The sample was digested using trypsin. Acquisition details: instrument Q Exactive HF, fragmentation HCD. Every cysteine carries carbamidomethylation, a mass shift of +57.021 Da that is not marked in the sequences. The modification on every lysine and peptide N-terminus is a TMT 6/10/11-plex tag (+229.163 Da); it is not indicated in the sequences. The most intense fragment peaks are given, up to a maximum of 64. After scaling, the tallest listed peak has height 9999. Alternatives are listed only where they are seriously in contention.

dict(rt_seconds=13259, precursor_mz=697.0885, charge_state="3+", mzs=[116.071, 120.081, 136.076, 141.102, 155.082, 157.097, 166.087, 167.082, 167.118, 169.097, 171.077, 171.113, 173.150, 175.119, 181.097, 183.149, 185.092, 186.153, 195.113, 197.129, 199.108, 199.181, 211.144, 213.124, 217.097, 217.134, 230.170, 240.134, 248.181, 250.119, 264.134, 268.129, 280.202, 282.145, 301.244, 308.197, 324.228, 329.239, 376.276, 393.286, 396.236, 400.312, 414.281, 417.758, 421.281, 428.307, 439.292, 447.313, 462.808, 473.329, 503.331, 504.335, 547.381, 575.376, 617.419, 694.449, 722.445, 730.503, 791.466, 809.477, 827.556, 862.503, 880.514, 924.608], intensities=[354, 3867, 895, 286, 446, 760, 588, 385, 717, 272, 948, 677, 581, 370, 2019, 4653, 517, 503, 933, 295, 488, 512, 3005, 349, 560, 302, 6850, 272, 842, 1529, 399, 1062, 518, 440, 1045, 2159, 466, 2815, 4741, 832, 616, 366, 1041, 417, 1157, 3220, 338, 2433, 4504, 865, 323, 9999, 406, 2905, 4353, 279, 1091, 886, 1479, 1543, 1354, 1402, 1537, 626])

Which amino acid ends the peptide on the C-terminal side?
Lysine [K].

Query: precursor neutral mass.
(m/z − 1.00728) × 3 = 2088.244 Da.

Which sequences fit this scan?
VVFFSAPTSPPLLGAK
Posterior probability: 0.99

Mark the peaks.
m/z 120.081: immonium F
m/z 141.102: int. AP-CO
m/z 157.097: int. SP-CO
m/z 167.082: int. SP-H2O
m/z 167.118: int. PP-CO
m/z 169.097: int. AP
m/z 171.113: int. LG
m/z 181.097: int. PT-H2O
m/z 183.149: int. PL-CO
m/z 185.092: int. SP
m/z 195.113: int. PP
m/z 199.108: int. PT
m/z 211.144: int. PL
m/z 230.170: cleaved tag
m/z 264.134: int. SPP-H2O
m/z 282.145: int. SPP
m/z 301.244: a(1)
m/z 308.197: int. PPL
m/z 324.228: int. PLL
m/z 329.239: b(1)
m/z 376.276: y(1)
m/z 400.312: a(2)
m/z 414.281: y(6) 2+
m/z 421.281: int. PPLL
m/z 428.307: b(2)
m/z 447.313: y(2)
m/z 462.808: y(7) 2+
m/z 504.335: y(3)
m/z 547.381: a(3)
m/z 575.376: b(3)
m/z 617.419: y(4)
m/z 694.449: a(4)
m/z 722.445: b(4)
m/z 730.503: y(5)
m/z 791.466: b(5)-H2O
m/z 809.477: b(5)
m/z 827.556: y(6)
m/z 862.503: b(6)-H2O
m/z 880.514: b(6)
m/z 924.608: y(7)

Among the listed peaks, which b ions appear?
b1, b2, b3, b4, b5 and b6.